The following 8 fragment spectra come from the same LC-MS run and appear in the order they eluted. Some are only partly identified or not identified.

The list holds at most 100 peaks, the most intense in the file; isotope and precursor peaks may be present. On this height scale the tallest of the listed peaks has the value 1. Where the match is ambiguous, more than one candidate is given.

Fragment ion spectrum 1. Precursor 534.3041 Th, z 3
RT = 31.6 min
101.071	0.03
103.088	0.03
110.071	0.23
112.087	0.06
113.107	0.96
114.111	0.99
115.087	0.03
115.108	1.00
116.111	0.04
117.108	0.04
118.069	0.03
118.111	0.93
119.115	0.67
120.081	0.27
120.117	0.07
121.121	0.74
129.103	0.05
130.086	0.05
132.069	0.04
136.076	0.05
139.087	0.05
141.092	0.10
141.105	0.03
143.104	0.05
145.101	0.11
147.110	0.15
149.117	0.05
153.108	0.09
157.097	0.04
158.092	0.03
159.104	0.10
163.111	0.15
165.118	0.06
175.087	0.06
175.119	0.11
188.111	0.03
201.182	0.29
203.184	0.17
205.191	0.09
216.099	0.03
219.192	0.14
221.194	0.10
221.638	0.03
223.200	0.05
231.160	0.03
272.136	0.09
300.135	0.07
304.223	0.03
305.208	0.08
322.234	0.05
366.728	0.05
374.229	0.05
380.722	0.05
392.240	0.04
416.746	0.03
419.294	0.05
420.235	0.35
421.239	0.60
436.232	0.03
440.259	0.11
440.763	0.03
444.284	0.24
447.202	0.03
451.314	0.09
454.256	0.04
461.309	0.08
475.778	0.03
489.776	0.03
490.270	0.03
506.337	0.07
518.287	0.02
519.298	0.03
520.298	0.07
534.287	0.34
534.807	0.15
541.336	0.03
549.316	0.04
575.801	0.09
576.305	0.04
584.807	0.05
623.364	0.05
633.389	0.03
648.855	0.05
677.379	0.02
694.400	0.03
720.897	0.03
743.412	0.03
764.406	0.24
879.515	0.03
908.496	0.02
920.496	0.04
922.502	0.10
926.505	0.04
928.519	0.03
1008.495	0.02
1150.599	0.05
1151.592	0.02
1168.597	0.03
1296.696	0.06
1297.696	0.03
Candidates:
1. (itraq8)-RPW(ox)FAGDK(itraq8) [0.50]
2. (itraq8)-RP(ox)WFAGDK(itraq8) [0.10]
3. other [0.40]
Localization is not certain.
Neutral mass: 1599.890 Da
Labelled peaks (best match): imm(R-NH3) = 112.087, reporter = 113.107, reporter = 114.111, reporter = 115.108, reporter = 116.111, reporter = 117.108, reporter = 118.111, reporter = 119.115, reporter = 120.117, reporter = 121.121, b1(2+) = 231.160, b3(2+) = 380.722, y5(2+) = 421.239, internal PW(ox)F = 447.202, y1 = 451.314, b4(2+) = 454.256, b1 = 461.309, b5(2+) = 489.776, b6(2+) = 518.287, b2-NH3 = 541.336, y2-NH3 = 549.316, b7(2+) = 575.801, b7(2+) isotope = 576.305, y3 = 623.364, y4-NH3 = 677.379, y4 = 694.400, b3-NH3 = 743.412, b7 = 1150.599, b7 isotope = 1151.592

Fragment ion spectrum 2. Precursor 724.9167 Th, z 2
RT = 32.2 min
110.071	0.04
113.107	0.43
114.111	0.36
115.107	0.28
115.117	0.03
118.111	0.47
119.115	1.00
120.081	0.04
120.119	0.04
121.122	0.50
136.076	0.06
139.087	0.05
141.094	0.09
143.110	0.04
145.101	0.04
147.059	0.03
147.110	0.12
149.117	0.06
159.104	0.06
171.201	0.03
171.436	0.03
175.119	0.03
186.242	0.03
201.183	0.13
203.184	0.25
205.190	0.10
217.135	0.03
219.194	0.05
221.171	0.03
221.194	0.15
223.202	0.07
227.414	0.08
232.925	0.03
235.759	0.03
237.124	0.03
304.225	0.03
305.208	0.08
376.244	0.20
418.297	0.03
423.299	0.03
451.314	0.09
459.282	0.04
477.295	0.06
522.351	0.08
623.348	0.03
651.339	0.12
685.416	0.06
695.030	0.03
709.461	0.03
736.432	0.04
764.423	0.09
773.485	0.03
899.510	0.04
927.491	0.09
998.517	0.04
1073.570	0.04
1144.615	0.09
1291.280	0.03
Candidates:
1. (itraq8)-ATC(pam)LYAK(itraq8) [0.90]
Organism: Capra hircus
Neutral mass: 1447.819 Da
Labelled peaks: reporter = 113.107, reporter = 114.111, reporter = 115.107, reporter = 115.117, reporter = 118.111, reporter = 119.115, reporter = 120.119, reporter = 121.122, imm(Y) = 136.076, b1 = 376.244, y1 = 451.314, b2-H2O = 459.282, b2 = 477.295, y2 = 522.351, a3 = 623.348, b3 = 651.339, y3 = 685.416, a4 = 736.432, b4 = 764.423, b5 = 927.491, b6 = 998.517

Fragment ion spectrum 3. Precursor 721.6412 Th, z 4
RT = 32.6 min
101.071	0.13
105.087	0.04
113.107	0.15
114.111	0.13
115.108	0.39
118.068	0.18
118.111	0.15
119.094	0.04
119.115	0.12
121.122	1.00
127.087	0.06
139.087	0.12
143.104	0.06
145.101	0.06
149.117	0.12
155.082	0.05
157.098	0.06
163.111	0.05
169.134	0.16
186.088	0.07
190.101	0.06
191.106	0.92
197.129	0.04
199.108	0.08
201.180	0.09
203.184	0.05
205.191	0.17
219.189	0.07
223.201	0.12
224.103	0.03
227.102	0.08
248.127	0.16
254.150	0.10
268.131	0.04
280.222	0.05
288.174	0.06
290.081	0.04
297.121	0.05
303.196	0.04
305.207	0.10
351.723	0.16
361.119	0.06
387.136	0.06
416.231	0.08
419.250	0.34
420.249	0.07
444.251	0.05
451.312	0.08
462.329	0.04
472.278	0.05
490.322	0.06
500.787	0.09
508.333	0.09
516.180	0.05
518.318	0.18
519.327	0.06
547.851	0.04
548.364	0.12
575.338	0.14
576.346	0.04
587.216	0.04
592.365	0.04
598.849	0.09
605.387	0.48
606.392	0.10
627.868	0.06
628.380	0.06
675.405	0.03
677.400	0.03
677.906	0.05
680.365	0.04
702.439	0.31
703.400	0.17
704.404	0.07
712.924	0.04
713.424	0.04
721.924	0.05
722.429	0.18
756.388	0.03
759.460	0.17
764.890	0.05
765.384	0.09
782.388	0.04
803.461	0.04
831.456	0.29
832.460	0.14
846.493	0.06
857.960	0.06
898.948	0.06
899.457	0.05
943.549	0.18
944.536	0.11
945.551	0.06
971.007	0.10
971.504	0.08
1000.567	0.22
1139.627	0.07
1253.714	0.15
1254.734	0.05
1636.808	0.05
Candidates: no confident match
Neutral mass: 2882.536 Da

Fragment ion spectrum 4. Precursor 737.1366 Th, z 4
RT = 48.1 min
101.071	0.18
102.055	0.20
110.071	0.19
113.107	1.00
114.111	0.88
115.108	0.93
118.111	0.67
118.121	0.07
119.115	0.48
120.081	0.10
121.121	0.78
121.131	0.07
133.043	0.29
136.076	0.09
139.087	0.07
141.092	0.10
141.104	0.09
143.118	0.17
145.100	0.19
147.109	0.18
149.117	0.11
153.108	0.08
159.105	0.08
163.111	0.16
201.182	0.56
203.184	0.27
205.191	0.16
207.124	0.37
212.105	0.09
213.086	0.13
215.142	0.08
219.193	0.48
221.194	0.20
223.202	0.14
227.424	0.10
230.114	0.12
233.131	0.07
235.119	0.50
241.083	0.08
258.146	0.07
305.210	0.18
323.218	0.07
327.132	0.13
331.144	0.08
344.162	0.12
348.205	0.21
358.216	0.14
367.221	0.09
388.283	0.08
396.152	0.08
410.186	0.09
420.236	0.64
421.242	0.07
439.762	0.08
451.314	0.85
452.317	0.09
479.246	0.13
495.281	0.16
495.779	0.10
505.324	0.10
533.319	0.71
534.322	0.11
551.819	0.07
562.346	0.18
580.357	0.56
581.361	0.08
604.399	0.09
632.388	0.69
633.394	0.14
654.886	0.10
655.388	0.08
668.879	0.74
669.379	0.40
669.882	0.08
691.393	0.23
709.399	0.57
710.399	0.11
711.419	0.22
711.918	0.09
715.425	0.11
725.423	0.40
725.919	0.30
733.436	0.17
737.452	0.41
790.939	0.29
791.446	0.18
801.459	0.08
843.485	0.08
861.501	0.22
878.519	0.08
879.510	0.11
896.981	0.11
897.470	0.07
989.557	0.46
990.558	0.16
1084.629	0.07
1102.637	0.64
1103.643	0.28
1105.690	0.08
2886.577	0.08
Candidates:
1. (itraq8)-DLVTQQLPHLMPN(deam)NC(cam)GLEEK(itraq8) [0.80]
2. (itraq8)-DLVTQQLPHLMPNN(deam)C(cam)GLEEK(itraq8) [0.10]
Organism: Capra hircus
Neutral mass: 2944.517 Da
Labelled peaks (best match): imm(Q) = 101.071, imm(E) = 102.055, imm(H) = 110.071, reporter = 113.107, reporter = 114.111, reporter = 115.108, reporter = 118.111, reporter = 118.121, reporter = 119.115, reporter = 121.121, imm(C(cam)) = 133.043, internal PH-CO = 207.124, internal PN(deam) = 213.086, internal TQ = 230.114, internal PH = 235.119, whole tag = 305.210, internal C(cam)GL = 331.144, b1 = 420.236, b1 isotope = 421.242, y1 = 451.314, y1 isotope = 452.317, a2 = 505.324, b2 = 533.319, b2 isotope = 534.322, y2-H2O = 562.346, y2 = 580.357, y2 isotope = 581.361, a3 = 604.399, b3 = 632.388, b3 isotope = 633.394, b9(2+) = 668.879, b9(2+) isotope = 669.379, b9(2+) 2nd isotope = 669.882, y3-H2O = 691.393, y3 = 709.399, y3 isotope = 710.399, b4-H2O = 715.425, b10(2+) = 725.423, b10(2+) isotope = 725.919, b4 = 733.436, b11(2+) = 790.939, b11(2+) isotope = 791.446, b5-H2O = 843.485, b5 = 861.501, y5 = 879.510, b13(2+) = 896.981, b6 = 989.557, b6 isotope = 990.558, b7-H2O = 1084.629, b7 = 1102.637, b7 isotope = 1103.643

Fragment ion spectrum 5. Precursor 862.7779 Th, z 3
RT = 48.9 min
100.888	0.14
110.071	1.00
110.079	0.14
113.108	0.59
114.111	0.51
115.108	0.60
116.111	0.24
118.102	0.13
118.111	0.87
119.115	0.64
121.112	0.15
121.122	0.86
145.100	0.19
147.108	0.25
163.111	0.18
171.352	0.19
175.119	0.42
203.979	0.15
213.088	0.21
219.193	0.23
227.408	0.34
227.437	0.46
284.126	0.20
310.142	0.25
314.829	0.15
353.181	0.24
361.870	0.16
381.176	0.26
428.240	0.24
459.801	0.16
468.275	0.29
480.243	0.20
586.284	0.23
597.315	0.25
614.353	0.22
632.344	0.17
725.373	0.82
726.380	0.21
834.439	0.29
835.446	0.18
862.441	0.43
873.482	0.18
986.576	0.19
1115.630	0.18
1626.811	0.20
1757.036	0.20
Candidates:
1. (itraq8)-YEQHPPDAVEEIQILTNER picked at isotope +1 [0.99]
Neutral mass: 2585.312 Da (M+1 peak)
Labelled peaks: imm(H) = 110.071, reporter = 113.108, reporter = 114.111, reporter = 115.108, reporter = 116.111, reporter = 118.102, reporter = 118.111, reporter = 119.115, reporter = 121.112, reporter = 121.122, y1 = 175.119, internal PD = 213.088, internal PPDA = 381.176, y7-H2O(2+) = 428.240, b1 = 468.275, b5(2+) = 480.243, b7(2+) = 586.284, b2 = 597.315, y5 = 632.344, b3 = 725.373, b3 isotope = 726.380, prec(3+) = 862.441, y7 = 873.482, y8 = 986.576, y14 = 1626.811

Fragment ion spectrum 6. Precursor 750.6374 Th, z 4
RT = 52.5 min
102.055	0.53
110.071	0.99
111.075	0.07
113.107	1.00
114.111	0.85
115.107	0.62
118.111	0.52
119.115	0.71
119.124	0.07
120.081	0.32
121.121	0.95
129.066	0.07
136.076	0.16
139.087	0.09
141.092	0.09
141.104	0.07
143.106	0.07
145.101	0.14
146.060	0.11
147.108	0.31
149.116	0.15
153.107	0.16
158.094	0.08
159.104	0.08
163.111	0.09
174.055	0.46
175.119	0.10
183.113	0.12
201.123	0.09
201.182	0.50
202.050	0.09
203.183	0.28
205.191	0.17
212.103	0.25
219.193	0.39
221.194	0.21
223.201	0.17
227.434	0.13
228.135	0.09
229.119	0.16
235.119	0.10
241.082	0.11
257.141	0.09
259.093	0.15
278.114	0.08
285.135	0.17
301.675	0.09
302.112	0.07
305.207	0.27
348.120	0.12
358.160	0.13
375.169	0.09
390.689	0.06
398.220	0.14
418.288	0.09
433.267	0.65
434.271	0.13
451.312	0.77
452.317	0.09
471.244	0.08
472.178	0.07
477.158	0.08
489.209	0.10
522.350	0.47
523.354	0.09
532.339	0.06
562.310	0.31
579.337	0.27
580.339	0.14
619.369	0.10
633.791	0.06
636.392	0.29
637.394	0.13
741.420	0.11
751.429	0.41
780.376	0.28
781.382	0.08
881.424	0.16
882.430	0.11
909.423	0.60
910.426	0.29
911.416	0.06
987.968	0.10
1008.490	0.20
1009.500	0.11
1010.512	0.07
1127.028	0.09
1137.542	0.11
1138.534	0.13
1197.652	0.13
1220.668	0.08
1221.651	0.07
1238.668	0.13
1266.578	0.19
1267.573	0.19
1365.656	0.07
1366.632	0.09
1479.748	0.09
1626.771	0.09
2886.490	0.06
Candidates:
1. (itraq8)-QEW(diox)EVEEVLFHPNYNLNAK(itraq8) [0.90]
Neutral mass: 2998.520 Da
Labelled peaks: imm(E) = 102.055, imm(H) = 110.071, imm(H) isotope = 111.075, reporter = 113.107, reporter = 114.111, reporter = 115.107, reporter = 118.111, reporter = 119.115, reporter = 121.121, imm(Y) = 136.076, internal EVE = 358.160, b1 = 433.267, b1 isotope = 434.271, y1 = 451.312, y1 isotope = 452.317, internal EEVL = 471.244, internal EW(diox)E = 477.158, internal PNYN = 489.209, y2 = 522.350, y2 isotope = 523.354, b2 = 562.310, y3-NH3 = 619.369, y3 = 636.392, y3 isotope = 637.394, b3 = 780.376, b3 isotope = 781.382, a4 = 881.424, a4 isotope = 882.430, b4 = 909.423, b4 isotope = 910.426, b5 = 1008.490, b5 isotope = 1009.500, b6 = 1137.542, y8-NH3 = 1220.668, b7 = 1266.578, b7 isotope = 1267.573, b8 = 1365.656

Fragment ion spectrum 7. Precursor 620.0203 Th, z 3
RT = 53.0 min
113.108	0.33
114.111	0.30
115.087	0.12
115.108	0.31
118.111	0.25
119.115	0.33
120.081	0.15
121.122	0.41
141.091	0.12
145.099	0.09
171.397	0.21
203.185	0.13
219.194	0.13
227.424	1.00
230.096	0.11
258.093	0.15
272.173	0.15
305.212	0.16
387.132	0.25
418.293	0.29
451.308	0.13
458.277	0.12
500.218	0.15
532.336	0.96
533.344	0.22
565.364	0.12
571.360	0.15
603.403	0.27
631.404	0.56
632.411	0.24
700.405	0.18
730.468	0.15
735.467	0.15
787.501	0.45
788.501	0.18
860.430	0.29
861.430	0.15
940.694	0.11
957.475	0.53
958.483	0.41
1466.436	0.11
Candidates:
1. (itraq8)-LNVVGIPC(cam)EIVSPR picked at isotope +1 [0.99]
Organism: Capra hircus
Neutral mass: 1857.039 Da (M+1 peak)
Labelled peaks: reporter = 113.108, reporter = 114.111, reporter = 115.108, reporter = 118.111, reporter = 119.115, reporter = 121.122, internal PC(cam)-CO = 230.096, internal PC(cam) = 258.093, y2 = 272.173, whole tag = 305.212, internal PC(cam)E = 387.132, b1 = 418.293, y4 = 458.277, internal IPC(cam)E = 500.218, b2 = 532.336, b2 isotope = 533.344, y5 = 571.360, a3 = 603.403, b3 = 631.404, b3 isotope = 632.411, y6 = 700.405, b4 = 730.468, b5 = 787.501, b5 isotope = 788.501, y7 = 860.430, y7 isotope = 861.430, y8 = 957.475, y8 isotope = 958.483

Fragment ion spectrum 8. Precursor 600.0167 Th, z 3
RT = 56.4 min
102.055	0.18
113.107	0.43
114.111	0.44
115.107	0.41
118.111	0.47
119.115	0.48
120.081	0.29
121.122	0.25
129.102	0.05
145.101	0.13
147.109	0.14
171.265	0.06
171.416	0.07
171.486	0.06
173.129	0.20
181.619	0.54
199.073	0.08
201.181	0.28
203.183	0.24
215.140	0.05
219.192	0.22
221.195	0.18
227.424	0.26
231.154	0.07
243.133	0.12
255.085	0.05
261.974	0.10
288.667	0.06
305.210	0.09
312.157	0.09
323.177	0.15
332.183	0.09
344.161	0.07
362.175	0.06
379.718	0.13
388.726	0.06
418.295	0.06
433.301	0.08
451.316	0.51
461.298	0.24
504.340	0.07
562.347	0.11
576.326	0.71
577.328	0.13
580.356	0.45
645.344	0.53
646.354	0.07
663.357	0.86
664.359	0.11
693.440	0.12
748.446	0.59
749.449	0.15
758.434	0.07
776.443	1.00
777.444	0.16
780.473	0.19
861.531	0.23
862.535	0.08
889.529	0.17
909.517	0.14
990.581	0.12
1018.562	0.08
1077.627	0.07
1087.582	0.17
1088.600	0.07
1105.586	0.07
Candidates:
1. (itraq8)-VD(cam)SLLESLEK(itraq8) [0.40]
2. other [0.60]
Neutral mass: 1797.028 Da
Labelled peaks: imm(E) = 102.055, reporter = 113.107, reporter = 114.111, reporter = 115.107, reporter = 118.111, reporter = 119.115, reporter = 121.122, internal LE = 243.133, whole tag = 305.210, y1 = 451.316, y2-H2O = 562.347, b2 = 576.326, b2 isotope = 577.328, y2 = 580.356, b3-H2O = 645.344, b3-H2O isotope = 646.354, b3 = 663.357, b3 isotope = 664.359, y3 = 693.440, a4 = 748.446, a4 isotope = 749.449, b4-H2O = 758.434, b4 = 776.443, b4 isotope = 777.444, y4 = 780.473, a5 = 861.531, a5 isotope = 862.535, b5 = 889.529, y5 = 909.517, b6 = 1018.562, b7-H2O = 1087.582, b7 = 1105.586

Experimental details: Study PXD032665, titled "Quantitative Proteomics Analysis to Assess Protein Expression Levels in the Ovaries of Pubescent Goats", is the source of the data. The biological source of the sample is Capra hircus. The sample: strain: Anhui white goat; material: ovary; itraq mix: prepubertal and pubertal ovaries. Cleaved with trypsin. Mass spectrometer: Q Exactive HF.